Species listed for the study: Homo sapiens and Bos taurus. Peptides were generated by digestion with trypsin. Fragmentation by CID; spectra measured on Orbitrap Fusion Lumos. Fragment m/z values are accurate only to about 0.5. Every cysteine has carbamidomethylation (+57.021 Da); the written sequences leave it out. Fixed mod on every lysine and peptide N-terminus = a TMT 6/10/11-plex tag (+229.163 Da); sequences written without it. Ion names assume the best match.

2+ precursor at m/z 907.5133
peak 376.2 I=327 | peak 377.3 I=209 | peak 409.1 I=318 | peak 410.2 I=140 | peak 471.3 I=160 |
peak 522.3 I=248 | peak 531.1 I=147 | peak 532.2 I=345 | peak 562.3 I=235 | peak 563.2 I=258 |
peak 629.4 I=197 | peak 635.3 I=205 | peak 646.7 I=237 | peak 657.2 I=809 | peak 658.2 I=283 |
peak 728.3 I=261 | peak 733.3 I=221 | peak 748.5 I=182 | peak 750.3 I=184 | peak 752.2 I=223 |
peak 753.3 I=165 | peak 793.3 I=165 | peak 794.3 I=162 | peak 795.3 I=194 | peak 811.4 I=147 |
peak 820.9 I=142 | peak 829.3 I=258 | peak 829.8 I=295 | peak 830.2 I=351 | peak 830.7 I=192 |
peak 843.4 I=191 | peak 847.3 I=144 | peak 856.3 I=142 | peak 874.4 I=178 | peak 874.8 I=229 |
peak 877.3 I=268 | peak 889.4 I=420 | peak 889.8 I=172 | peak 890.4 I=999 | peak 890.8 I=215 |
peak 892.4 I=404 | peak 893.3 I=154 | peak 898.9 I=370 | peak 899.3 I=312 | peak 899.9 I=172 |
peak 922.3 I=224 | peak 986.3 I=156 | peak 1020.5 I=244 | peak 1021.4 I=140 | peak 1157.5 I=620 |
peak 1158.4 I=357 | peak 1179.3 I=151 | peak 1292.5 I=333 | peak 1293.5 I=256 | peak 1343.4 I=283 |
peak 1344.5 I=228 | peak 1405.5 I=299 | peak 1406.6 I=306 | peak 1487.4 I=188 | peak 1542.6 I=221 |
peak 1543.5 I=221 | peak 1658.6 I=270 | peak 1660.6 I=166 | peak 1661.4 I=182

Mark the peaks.
- 409.1: y3
- 522.3: y4
- 635.3: y5
- 748.5: y6
- 892.4: y8
- 1020.5: y9
- 1157.5: y10
- 1343.4: y12
- 471.3: b2
- 657.2: b4
- 922.3: b6
- 1179.3: b9
- 1292.5: b10
- 646.7: b10^2
- 1405.5: b11
- 1542.6: b12
- 874.4: y8-H2O
- 629.4: a4
- 898.9: prec-H2O^2
- 899.3: prec-NH3^2
- 658.2: b4+i
- 893.3: y8+i
- 1021.4: y9+i
- 1158.4: y10+i
- 1293.5: b10+i
- 1344.5: y12+i
- 1406.6: b11+i
- 1543.5: b12+i

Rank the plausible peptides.
LQGEHQGSLIIHPR
Probability correct: 99%

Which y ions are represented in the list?
y3, y4, y5, y6, y8, y9, y10 and y12.

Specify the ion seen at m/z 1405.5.
m/z 1405.5 is labelled b11, which refers to the first 11 residues (LQGEHQGSLII), charge 1+.

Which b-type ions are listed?
b2, b4, b6, b9, b10, b11 and b12.